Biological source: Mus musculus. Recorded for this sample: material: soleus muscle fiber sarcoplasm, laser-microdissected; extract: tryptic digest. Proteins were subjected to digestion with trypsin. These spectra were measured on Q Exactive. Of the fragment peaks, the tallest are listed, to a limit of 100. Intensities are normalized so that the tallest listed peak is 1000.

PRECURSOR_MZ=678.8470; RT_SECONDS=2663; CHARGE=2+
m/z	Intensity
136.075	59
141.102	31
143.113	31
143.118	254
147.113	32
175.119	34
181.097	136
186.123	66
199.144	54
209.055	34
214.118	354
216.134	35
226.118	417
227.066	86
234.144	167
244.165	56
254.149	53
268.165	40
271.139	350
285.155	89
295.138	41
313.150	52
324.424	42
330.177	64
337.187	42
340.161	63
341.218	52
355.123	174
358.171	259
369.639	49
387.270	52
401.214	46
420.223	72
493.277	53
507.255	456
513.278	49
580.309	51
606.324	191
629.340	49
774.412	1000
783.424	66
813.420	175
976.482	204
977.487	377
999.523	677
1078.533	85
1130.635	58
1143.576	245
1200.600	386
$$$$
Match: [+57.0215]-VGGSPQPAVSWSK - good, 85%
Mods: carbamidomethylation on the N-terminus; Chemical formula: C60H93N17O19; Error: -2.9 ppm; Intensity explained: 68%; Bonds covered: 10 of 12; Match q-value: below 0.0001; Source protein: Obscurin (Obscn, A2AAJ9); Location: 132-144; Protein's organism: Mus musculus; Stretches of unproven order: P5-Q6, P7-A8
Identified fragments:
* 147.113 = y(1)
* 234.144 = y(2)
* 420.223 = y(3)
* 507.255 = y(4)
* 606.324 = y(5)
* 774.412 = y(7)
* 999.523 = y(9)
* 1143.576 = y(11)
* 1200.600 = y(12)
* 214.118 = b(2)
* 271.139 = b(3)
* 358.171 = b(4)
* 216.134 = y(2)-H2O
* 330.177 = y(6)-H2O(2+)
* 340.161 = b(4)-H2O
* 186.123 = a(2)
* 226.118 = internal-PQ
* 268.165 = internal-PAV
* 295.138 = internal-SPQ-H2O
* 313.150 = internal-SPQ
* 493.277 = internal-PQPAV
* 580.309 = internal-PQPAVS